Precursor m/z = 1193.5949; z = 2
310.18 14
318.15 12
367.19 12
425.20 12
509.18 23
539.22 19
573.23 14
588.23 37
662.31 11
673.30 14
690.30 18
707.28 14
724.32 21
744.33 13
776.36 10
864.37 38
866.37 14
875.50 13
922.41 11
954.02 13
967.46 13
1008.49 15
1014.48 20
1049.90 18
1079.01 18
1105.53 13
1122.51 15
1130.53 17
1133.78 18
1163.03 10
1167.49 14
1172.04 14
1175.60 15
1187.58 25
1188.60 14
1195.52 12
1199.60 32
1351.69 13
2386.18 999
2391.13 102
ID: KDNDDYLPLIPANNWNNTIR [less likely, 30%]; or KDNDDYLPLIPANNWNNTLR [less likely, 30%]; or something else [about even, 40%]
Mass alone cannot separate the I and L versions.
Fragment matches, taking the likeliest candidate: {"y10": 1199.60, "b5": 588.23, "b7": 864.37, "b10": 1187.58, "y8-NH3": 1014.48, "p": 2386.18}

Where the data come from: The biological source of the sample is Flavobacterium johnsoniae. Recorded for this sample: medium: CYE medium. For digestion, trypsin was used. Spectra from timsTOF Pro.